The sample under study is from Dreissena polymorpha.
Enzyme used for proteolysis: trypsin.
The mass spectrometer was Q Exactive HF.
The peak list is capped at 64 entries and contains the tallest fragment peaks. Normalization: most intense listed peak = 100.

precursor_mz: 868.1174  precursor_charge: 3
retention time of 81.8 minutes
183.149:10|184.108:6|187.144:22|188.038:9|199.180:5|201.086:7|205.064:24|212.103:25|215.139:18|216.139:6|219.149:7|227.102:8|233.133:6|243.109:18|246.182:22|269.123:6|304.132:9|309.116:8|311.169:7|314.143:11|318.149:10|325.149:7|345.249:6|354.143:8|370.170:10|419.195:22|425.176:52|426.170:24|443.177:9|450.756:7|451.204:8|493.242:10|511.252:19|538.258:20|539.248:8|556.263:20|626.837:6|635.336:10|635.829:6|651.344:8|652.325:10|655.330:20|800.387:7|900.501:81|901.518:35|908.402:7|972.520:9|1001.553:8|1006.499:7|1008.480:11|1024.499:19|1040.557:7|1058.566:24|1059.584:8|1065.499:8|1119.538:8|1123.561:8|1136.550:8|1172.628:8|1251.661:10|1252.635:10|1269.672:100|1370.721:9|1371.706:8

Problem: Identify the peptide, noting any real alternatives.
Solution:
1) EAGNAILFVGM[Oxidation]ITPNGTPESELVVK	0.99

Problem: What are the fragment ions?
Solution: 184.108 internal-PN-CO | 187.144 internal-IT-CO | 201.086 b2 | 205.064 internal-GM[Oxidation] | 212.103 internal-PN | 215.139 internal-IT | 216.139 internal-IT iso1 | 227.102 internal-PE | 243.109 internal-AGN | 246.182 y2 | 269.123 internal-PNG | 304.132 internal-VGM[Oxidation] | 314.143 internal-AGNA | 318.149 internal-GM[Oxidation]I | 345.249 y3 | 354.143 b4-H2O | 370.170 internal-TPNG | 419.195 internal-GM[Oxidation]IT | 425.176 b5-H2O | 426.170 b5-NH3 | 443.177 internal-PESE | 450.756 y8(2+) | 451.204 internal-FVGM[Oxidation] | 538.258 b6-H2O | 539.248 b6-NH3 | 556.263 b6 | 626.837 y12-NH3(2+) | 635.336 y12(2+) | 651.344 b7-H2O | 652.325 b7-NH3 | 655.330 internal-PESELV | 900.501 y8 | 972.520 b10 | 1001.553 y9 | 1040.557 y10-H2O | 1058.566 y10 | 1119.538 b11 | 1172.628 y11 | 1251.661 y12-H2O | 1252.635 y12-NH3 | 1269.672 y12 | 1370.721 y13

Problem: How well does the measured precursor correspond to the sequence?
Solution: The theoretical m/z is 868.1193, which gives an error of -2.2 ppm.